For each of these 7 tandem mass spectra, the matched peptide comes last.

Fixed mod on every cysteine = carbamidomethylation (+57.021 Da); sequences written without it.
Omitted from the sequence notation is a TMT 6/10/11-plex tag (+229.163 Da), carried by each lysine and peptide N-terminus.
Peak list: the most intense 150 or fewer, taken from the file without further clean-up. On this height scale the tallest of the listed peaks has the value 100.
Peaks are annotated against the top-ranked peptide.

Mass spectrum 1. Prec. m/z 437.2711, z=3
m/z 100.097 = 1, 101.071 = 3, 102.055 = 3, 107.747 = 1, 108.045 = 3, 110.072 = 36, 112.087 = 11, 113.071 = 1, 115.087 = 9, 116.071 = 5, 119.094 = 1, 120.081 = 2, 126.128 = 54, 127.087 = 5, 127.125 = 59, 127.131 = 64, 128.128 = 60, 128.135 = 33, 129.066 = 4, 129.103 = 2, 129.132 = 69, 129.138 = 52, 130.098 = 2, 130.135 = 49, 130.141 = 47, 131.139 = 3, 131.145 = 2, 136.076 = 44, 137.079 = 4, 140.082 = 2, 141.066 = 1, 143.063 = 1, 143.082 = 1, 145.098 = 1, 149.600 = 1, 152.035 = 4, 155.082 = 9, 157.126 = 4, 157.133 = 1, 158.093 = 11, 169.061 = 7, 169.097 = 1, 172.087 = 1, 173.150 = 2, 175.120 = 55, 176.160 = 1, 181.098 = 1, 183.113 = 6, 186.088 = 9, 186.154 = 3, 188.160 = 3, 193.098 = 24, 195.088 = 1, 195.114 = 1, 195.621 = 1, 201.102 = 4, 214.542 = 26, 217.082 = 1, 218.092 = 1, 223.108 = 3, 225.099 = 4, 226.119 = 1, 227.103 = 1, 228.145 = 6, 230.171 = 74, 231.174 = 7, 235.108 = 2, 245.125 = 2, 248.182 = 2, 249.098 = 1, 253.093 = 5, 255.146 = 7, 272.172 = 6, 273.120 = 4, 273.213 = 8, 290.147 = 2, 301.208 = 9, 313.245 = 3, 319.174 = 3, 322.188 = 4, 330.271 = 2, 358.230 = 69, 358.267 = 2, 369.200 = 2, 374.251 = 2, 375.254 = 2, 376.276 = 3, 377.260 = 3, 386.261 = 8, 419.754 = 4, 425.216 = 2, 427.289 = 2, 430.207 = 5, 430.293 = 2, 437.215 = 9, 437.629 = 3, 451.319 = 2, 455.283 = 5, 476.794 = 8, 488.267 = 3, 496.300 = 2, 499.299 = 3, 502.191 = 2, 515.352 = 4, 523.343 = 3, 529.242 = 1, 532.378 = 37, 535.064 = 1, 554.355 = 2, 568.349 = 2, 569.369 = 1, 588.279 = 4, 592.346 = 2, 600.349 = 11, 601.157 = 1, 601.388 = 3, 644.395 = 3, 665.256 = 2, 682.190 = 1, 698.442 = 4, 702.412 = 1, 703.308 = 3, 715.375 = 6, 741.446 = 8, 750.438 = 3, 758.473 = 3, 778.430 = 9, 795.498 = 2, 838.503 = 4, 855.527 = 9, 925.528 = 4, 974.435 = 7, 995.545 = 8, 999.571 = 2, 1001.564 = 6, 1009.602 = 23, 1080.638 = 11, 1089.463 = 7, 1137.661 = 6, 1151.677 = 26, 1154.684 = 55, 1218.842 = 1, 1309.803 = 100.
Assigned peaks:
* 102.055 = imm(E)
* 112.087 = imm(R-NH3)
* 126.128 = reporter
* 127.125 = reporter
* 127.131 = reporter
* 128.128 = reporter
* 128.135 = reporter
* 129.132 = reporter
* 129.138 = reporter
* 130.135 = reporter
* 130.141 = reporter
* 131.139 = reporter
* 131.145 = reporter
* 158.093 = y1-NH3+
* 175.120 = y1+
* 230.171 = tag ion
* 231.174 = tag ion isotope
* 273.213 = a1+
* 301.208 = b1+
* 358.230 = b2+
* 419.754 = y5-NH3++
* 427.289 = a3+
* 455.283 = b3+
* 476.794 = y6++
* 496.300 = y7-H2O++
* 515.352 = y2-NH3+
* 532.378 = y2+
* 568.349 = b7++
* 644.395 = y3-NH3+
* 741.446 = y4-NH3+
* 750.438 = a6+
* 758.473 = y4+
* 778.430 = b6+
* 838.503 = y5-NH3+
* 855.527 = y5+
* 1009.602 = y7+
* 1309.803 = precursor+
Proposed peptide: AGPPPEKR
ID confidence: firm
Other candidates: none
Mods: only the fixed ones; Organism: Homo sapiens

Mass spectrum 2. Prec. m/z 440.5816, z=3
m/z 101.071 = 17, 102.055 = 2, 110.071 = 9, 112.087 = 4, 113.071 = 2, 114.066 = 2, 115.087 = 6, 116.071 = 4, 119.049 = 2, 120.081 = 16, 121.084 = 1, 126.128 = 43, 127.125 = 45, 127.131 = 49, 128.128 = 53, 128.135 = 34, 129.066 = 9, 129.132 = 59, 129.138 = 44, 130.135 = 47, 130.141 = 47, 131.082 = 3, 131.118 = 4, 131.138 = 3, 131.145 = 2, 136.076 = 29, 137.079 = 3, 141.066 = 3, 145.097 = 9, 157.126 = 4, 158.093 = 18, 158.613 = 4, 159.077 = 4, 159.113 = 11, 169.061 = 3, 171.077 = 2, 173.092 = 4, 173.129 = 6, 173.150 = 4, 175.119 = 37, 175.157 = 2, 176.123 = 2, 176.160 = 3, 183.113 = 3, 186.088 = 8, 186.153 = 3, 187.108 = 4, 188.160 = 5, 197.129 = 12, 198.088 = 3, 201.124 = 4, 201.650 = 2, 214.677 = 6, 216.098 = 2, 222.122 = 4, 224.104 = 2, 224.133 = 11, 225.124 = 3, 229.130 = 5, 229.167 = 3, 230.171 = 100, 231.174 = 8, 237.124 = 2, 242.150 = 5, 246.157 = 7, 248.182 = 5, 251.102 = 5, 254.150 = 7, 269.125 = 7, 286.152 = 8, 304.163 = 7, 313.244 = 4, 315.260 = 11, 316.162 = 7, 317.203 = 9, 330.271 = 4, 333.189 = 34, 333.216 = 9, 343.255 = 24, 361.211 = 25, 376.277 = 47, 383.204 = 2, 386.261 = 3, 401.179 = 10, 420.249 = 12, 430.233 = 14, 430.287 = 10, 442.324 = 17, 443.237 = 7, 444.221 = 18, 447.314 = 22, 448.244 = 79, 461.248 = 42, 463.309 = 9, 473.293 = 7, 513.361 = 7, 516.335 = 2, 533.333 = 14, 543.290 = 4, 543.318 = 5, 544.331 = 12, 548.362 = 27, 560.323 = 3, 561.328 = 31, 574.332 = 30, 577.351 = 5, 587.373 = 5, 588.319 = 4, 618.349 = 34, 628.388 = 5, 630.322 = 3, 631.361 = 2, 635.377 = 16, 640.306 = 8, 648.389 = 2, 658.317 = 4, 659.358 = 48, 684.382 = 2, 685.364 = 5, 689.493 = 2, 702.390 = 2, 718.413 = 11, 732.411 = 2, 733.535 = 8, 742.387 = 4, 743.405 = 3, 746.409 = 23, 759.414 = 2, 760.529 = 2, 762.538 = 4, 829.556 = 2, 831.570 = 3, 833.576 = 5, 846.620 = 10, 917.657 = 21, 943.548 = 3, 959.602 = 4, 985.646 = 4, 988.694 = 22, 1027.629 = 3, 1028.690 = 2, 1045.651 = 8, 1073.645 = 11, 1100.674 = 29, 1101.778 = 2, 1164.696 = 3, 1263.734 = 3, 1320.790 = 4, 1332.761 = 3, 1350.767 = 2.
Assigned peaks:
* 101.071 = imm(Q)
* 112.087 = imm(R-NH3)
* 126.128 = reporter
* 127.125 = reporter
* 127.131 = reporter
* 128.128 = reporter
* 128.135 = reporter
* 129.132 = reporter
* 129.138 = reporter
* 130.135 = reporter
* 130.141 = reporter
* 131.138 = reporter
* 131.145 = reporter
* 158.093 = y1-NH3+
* 175.119 = y1+
* 176.123 = y1+ isotope
* 222.122 = y4-H2O++
* 229.130 = y2-NH3+
* 230.171 = tag ion
* 231.174 = tag ion isotope
* 246.157 = y2+
* 316.162 = y3-NH3+
* 333.189 = y3+
* 333.216 = a1+
* 361.211 = b1+
* 420.249 = a2+
* 430.233 = b2-H2O+
* 443.237 = y4-H2O+
* 444.221 = y4-NH3+
* 448.244 = b2+
* 461.248 = y4+
* 533.333 = a3+
* 543.318 = b3-H2O+
* 561.328 = b3+
* 574.332 = y5+
* 618.349 = b4+
* 684.382 = y6-H2O+
* 685.364 = y6-NH3+
* 702.390 = y6+
* 718.413 = a5+
* 742.387 = y7-NH3+
* 746.409 = b5+
* 759.414 = y7+
Proposed peptide: MSLGQLQSAR
ID confidence: firm
Other candidates: none
Mods: only the fixed ones; Organism: Homo sapiens

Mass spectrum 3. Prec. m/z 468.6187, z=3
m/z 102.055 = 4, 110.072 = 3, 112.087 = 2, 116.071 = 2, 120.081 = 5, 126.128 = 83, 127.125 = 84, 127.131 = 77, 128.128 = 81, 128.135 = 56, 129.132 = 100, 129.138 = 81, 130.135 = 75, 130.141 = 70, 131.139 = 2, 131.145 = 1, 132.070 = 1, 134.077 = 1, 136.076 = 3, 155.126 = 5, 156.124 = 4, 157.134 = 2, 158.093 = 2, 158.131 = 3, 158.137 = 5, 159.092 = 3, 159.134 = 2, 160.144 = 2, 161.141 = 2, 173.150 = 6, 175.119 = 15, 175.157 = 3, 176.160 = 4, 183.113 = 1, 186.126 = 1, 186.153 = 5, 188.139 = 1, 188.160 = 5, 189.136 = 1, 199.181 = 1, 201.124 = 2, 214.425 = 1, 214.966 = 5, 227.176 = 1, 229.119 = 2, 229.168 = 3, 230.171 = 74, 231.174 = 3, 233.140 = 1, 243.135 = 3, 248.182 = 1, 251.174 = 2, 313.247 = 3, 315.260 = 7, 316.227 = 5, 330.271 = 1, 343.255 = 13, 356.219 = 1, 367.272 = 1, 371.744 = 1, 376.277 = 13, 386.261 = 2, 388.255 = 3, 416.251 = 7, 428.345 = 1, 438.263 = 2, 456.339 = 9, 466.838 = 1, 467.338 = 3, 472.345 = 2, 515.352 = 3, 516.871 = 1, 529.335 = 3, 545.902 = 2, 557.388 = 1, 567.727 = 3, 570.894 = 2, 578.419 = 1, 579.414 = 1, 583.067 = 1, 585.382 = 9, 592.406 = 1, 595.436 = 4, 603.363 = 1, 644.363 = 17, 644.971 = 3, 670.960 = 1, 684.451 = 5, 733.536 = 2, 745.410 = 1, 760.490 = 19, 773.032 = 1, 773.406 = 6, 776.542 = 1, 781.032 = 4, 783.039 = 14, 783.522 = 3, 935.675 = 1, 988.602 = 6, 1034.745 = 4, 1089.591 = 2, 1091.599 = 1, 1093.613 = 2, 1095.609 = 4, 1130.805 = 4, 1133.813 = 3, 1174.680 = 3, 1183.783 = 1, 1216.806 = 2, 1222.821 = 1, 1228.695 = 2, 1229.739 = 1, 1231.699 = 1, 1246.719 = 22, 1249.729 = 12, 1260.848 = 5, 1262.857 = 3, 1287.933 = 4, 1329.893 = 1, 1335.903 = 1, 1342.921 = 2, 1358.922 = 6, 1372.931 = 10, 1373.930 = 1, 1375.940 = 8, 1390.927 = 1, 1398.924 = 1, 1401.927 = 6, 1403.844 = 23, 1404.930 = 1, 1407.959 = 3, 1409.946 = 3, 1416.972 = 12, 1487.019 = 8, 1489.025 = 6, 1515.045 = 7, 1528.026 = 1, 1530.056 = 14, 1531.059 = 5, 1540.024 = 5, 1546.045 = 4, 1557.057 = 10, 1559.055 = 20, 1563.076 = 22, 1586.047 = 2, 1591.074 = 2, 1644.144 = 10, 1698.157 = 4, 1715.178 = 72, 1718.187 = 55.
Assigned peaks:
* 102.055 = imm(E)
* 112.087 = imm(R-NH3)
* 126.128 = reporter
* 127.125 = reporter
* 127.131 = reporter
* 128.128 = reporter
* 128.135 = reporter
* 129.132 = reporter
* 129.138 = reporter
* 130.135 = reporter
* 130.141 = reporter
* 131.139 = reporter
* 131.145 = reporter
* 158.093 = y1-NH3+
* 159.092 = imm(W)
* 175.119 = y1+
* 230.171 = tag ion
* 231.174 = tag ion isotope
* 316.227 = y3++
* 371.744 = y4-H2O++
* 388.255 = a1+
* 416.251 = b1+
* 438.263 = y5++
* 515.352 = y2-NH3+
* 529.335 = b2+
* 644.363 = b3+
* 745.410 = a4+
* 760.490 = y4+
* 773.406 = b4+
* 988.602 = y6+
* 1229.739 = b6+
* 1403.844 = precursor+
Proposed peptide: WLDEVKR
ID confidence: good
Other candidates: none
Mods: only the fixed ones; Organism: Homo sapiens

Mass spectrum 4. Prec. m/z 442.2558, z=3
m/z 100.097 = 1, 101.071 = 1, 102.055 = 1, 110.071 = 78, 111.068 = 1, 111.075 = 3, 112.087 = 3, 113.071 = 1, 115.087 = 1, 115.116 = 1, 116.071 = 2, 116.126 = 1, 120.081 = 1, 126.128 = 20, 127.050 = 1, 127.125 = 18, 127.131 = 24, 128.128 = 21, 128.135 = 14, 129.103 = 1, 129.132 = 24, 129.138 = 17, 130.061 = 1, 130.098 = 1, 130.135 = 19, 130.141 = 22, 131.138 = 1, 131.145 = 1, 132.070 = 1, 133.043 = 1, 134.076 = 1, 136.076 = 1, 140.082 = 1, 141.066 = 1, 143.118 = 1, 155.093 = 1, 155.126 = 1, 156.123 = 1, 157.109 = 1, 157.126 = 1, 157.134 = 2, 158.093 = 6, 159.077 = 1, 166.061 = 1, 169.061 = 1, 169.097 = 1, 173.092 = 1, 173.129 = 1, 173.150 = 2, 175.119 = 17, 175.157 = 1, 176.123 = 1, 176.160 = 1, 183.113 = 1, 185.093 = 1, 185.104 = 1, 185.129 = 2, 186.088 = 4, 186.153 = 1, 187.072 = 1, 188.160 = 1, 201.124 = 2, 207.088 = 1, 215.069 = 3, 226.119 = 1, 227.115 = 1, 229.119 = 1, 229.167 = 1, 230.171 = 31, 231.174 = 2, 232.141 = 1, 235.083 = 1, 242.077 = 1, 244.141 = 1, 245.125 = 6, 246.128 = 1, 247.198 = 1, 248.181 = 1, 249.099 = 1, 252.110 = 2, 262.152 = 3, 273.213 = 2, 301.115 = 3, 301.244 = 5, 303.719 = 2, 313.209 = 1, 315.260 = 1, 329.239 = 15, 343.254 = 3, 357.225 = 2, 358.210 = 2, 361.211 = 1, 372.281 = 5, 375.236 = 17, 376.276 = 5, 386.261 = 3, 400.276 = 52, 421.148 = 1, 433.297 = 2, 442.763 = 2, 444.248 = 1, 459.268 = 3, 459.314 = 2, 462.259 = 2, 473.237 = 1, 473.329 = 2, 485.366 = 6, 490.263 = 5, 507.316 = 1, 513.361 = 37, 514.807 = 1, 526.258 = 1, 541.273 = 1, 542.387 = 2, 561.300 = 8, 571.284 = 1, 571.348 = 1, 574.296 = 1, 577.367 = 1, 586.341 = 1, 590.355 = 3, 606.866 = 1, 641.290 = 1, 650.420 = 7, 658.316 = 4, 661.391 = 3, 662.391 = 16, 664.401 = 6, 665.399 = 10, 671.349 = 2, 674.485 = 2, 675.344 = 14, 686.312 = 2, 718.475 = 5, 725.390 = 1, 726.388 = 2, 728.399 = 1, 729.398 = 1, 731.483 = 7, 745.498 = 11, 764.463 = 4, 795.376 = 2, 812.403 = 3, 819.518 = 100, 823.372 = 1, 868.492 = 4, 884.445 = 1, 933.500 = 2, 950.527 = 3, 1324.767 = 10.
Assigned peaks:
* 110.071 = imm(H)
* 111.075 = imm(H) isotope
* 112.087 = imm(R-NH3)
* 126.128 = reporter
* 127.125 = reporter
* 127.131 = reporter
* 128.128 = reporter
* 128.135 = reporter
* 129.132 = reporter
* 129.138 = reporter
* 130.135 = reporter
* 130.141 = reporter
* 131.138 = reporter
* 131.145 = reporter
* 157.109 = y1-H2O+
* 157.134 = internal AI-CO
* 158.093 = y1-NH3+
* 159.077 = internal AD-CO
* 173.129 = internal LS-CO
* 175.119 = y1+
* 176.123 = y1+ isotope
* 183.113 = internal LS-H2O
* 185.129 = internal AI
* 186.088 = internal NA
* 187.072 = internal AD
* 201.124 = internal LS
* 229.119 = internal DL
* 230.171 = tag ion
* 231.174 = tag ion isotope
* 244.141 = y2-H2O+
* 245.125 = y2-NH3+
* 246.128 = y2-NH3+ isotope
* 252.110 = internal HN
* 262.152 = y2+
* 301.115 = internal NAD
* 301.244 = a1+
* 329.239 = b1+
* 357.225 = y3-H2O+
* 358.210 = y3-NH3+
* 372.281 = a2+
* 375.236 = y3+
* 400.276 = b2+
* 473.237 = y4-NH3+
* 485.366 = a3+
* 490.263 = y4+
* 513.361 = b3+
* 561.300 = y5+
* 650.420 = b4+
* 658.316 = y6-NH3+
* 675.344 = y6+
* 764.463 = b5+
* 795.376 = y7-NH3+
* 812.403 = y7+
* 933.500 = b7-NH3+
* 950.527 = b7+
Proposed peptide: VAIHNADLSR
ID confidence: firm
Other candidates: none
Mods: only the fixed ones; Organism: Homo sapiens

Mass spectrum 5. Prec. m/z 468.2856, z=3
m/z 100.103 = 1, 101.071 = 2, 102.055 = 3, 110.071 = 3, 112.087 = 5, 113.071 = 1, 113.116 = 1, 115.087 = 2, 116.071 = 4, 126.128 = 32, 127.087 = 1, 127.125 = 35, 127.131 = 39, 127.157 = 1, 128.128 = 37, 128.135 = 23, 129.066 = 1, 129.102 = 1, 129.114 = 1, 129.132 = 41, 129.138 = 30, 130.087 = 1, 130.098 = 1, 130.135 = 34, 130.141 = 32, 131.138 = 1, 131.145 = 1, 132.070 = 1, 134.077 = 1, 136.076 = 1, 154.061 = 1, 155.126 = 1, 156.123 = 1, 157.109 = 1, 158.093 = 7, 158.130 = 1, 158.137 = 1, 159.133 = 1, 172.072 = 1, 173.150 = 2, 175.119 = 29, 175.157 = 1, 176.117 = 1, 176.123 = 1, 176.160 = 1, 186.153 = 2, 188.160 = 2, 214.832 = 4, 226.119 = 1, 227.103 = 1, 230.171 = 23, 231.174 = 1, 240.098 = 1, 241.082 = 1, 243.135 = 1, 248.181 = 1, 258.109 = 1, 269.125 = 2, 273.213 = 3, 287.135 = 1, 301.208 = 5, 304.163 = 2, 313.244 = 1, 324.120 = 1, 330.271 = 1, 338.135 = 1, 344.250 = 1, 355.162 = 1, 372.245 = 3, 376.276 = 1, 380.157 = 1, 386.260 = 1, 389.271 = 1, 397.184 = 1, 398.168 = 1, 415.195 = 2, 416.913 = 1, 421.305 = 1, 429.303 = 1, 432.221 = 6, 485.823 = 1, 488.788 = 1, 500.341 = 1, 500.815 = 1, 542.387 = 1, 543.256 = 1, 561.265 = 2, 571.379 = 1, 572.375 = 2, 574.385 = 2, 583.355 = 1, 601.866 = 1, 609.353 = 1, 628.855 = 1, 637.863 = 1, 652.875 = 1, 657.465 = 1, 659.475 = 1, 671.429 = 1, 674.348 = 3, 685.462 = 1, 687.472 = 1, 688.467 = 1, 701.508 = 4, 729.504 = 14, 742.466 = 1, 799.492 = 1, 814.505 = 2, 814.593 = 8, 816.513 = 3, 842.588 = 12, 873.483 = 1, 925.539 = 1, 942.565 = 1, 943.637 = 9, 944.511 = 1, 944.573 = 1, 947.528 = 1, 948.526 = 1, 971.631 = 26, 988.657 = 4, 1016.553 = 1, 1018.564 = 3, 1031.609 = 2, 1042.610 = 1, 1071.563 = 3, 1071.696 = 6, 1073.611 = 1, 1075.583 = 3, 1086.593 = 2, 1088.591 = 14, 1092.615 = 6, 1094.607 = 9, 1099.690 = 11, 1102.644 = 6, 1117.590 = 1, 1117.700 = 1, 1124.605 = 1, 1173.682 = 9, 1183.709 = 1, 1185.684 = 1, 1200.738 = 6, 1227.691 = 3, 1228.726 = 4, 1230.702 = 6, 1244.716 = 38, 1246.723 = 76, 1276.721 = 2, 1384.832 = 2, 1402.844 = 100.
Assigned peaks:
* 101.071 = imm(Q)
* 102.055 = imm(E)
* 112.087 = imm(R-NH3)
* 126.128 = reporter
* 127.125 = reporter
* 127.131 = reporter
* 128.128 = reporter
* 128.135 = reporter
* 129.114 = imm(R)
* 129.132 = reporter
* 129.138 = reporter
* 130.135 = reporter
* 130.141 = reporter
* 131.138 = reporter
* 131.145 = reporter
* 157.109 = y1-H2O+
* 158.093 = y1-NH3+
* 175.119 = y1+
* 176.123 = y1+ isotope
* 230.171 = tag ion
* 231.174 = tag ion isotope
* 273.213 = a1+
* 287.135 = y2-NH3+
* 301.208 = b1+
* 304.163 = y2+
* 344.250 = a2+
* 372.245 = b2+
* 415.195 = y3-NH3+
* 432.221 = y3+
* 542.387 = internal AKL
* 543.256 = y4-H2O+
* 561.265 = y4+
* 671.429 = internal AKLE
* 674.348 = y5+
* 701.508 = a3+
* 729.504 = b3+
* 814.593 = a4+
* 842.588 = b4+
* 943.637 = a5+
* 971.631 = b5+
* 1031.609 = y6+
* 1071.696 = a6+
* 1099.690 = b6+
* 1102.644 = y7+
* 1200.738 = a7+
* 1228.726 = b7+
* 1402.844 = precursor+
Proposed peptide: AAKLEQER
ID confidence: firm
Other candidates: none
Mods: only the fixed ones; Organism: Homo sapiens

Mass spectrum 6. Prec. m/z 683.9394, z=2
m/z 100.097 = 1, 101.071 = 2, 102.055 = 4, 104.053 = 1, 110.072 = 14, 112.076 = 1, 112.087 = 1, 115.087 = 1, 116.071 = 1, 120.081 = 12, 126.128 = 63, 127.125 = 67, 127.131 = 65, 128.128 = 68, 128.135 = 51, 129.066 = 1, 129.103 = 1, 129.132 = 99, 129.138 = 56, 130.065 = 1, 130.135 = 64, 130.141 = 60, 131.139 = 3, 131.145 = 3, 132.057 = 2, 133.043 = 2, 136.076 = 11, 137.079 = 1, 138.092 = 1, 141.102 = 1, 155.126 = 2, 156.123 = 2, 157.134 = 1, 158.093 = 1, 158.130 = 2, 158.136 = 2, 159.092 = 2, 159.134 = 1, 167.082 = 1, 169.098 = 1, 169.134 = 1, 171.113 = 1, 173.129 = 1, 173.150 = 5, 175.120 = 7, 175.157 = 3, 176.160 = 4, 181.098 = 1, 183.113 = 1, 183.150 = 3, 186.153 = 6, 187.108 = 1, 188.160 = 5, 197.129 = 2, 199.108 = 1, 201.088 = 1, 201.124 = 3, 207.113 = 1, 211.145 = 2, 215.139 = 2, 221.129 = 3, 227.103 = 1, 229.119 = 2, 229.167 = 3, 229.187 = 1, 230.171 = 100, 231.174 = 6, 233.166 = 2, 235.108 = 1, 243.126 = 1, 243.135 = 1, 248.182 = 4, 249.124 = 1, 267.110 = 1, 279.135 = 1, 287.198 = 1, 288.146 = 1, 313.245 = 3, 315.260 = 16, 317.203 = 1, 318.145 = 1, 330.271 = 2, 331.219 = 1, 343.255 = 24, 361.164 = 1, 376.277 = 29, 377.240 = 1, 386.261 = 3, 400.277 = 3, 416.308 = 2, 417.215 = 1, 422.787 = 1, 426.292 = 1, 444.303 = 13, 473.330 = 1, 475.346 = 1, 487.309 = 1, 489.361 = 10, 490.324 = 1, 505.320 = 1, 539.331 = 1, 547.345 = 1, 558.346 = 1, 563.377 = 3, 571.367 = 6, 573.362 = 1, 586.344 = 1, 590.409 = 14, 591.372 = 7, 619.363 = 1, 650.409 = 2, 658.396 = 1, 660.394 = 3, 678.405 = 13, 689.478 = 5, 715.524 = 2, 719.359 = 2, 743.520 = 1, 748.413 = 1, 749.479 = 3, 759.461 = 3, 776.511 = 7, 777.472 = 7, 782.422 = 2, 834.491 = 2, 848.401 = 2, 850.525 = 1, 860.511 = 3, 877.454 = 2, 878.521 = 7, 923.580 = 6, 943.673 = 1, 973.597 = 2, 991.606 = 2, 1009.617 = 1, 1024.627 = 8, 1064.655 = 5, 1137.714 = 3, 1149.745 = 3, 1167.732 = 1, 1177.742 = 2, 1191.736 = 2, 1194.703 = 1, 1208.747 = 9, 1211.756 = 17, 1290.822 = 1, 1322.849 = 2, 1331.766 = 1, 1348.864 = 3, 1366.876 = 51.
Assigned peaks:
* 120.081 = imm(F)
* 126.128 = reporter
* 127.125 = reporter
* 127.131 = reporter
* 128.128 = reporter
* 128.135 = reporter
* 129.132 = reporter
* 129.138 = reporter
* 130.135 = reporter
* 130.141 = reporter
* 131.139 = reporter
* 131.145 = reporter
* 230.171 = tag ion
* 231.174 = tag ion isotope
* 315.260 = a1+
* 343.255 = b1+
* 376.277 = y1+
* 416.308 = a2+
* 426.292 = b2-H2O+
* 444.303 = b2+
* 489.361 = y2+
* 563.377 = a3+
* 573.362 = b3-H2O+
* 590.409 = y3+
* 591.372 = b3+
* 650.409 = a4+
* 660.394 = b4-H2O+
* 678.405 = b4+
* 689.478 = y4+
* 749.479 = a5+
* 759.461 = b5-H2O+
* 776.511 = y5+
* 777.472 = b5+
* 850.525 = a6+
* 860.511 = b6-H2O+
* 878.521 = b6+
* 923.580 = y6+
* 973.597 = b7-H2O+
* 991.606 = b7+
* 1024.627 = y7+
* 1366.876 = precursor+
Proposed peptide: LTFSVTLK
ID confidence: firm
Other candidates: none
Mods: only the fixed ones; Organism: Homo sapiens

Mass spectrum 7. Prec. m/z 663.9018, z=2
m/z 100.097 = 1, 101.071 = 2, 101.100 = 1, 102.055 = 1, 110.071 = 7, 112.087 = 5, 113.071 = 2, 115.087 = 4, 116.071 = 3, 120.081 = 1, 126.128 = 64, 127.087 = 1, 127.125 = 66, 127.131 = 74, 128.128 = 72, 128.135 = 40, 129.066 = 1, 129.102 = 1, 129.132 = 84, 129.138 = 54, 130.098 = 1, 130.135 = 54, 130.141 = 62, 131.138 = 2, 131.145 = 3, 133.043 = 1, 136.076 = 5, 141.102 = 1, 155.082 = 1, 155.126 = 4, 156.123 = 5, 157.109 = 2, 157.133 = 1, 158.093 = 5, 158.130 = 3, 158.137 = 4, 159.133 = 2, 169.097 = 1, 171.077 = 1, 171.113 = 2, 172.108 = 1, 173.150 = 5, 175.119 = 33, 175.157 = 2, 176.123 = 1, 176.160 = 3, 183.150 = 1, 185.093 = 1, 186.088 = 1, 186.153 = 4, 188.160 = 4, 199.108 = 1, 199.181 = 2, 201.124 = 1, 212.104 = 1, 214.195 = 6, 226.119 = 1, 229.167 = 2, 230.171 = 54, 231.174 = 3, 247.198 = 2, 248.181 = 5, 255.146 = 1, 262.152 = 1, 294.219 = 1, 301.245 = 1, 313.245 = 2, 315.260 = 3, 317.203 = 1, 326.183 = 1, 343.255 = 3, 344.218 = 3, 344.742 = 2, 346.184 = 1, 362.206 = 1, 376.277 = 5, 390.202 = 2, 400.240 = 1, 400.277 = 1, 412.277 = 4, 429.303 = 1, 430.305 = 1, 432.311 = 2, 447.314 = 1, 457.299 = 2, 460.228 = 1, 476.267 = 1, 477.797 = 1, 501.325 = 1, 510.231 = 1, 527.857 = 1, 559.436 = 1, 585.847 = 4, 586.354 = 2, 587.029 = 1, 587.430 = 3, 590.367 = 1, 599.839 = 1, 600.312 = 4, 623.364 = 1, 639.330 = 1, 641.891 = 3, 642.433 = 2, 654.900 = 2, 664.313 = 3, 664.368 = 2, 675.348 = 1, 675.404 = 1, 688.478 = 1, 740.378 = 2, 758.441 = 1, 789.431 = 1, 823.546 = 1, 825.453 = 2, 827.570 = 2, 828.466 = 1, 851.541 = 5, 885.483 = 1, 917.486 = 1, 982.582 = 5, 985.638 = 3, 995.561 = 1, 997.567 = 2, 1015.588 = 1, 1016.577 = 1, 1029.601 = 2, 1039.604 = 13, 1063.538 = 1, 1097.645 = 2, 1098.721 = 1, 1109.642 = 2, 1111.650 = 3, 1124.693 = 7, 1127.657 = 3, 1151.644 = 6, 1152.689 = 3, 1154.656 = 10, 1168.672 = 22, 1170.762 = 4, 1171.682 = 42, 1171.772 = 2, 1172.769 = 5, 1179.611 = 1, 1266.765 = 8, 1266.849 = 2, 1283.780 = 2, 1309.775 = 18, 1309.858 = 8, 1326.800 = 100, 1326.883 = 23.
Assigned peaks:
* 112.087 = imm(R-NH3)
* 126.128 = reporter
* 127.125 = reporter
* 127.131 = reporter
* 128.128 = reporter
* 128.135 = reporter
* 129.132 = reporter
* 129.138 = reporter
* 130.135 = reporter
* 130.141 = reporter
* 131.138 = reporter
* 131.145 = reporter
* 136.076 = imm(Y)
* 157.109 = y1-H2O+
* 158.093 = y1-NH3+
* 175.119 = y1+
* 176.123 = y1+ isotope
* 230.171 = tag ion
* 231.174 = tag ion isotope
* 476.267 = y4+
* 559.436 = a1+
* 587.430 = b1+
* 639.330 = y5+
* 654.900 = precursor-H2O++
* 688.478 = b2+
* 740.378 = y6+
* 823.546 = a3+
* 851.541 = b3+
* 982.582 = b4+
* 1039.604 = b5+
* 1124.693 = a6+
* 1152.689 = b6+
* 1326.800 = precursor+
Proposed peptide: KTYMGLR
ID confidence: good
Other candidates: none
Mods: only the fixed ones; Organism: Homo sapiens

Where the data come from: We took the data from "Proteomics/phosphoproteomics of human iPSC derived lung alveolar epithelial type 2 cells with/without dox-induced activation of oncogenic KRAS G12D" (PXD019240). The biological material was derived from Homo sapiens. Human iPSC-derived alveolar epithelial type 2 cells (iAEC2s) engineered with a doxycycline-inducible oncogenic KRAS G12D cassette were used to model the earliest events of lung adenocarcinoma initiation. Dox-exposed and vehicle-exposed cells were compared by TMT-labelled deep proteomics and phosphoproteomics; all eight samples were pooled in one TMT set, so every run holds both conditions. Digested with trypsin. Recorded on Q Exactive HF-X. Where isotope peaks gave a fragment's charge, it was converted to its singly charged m/z.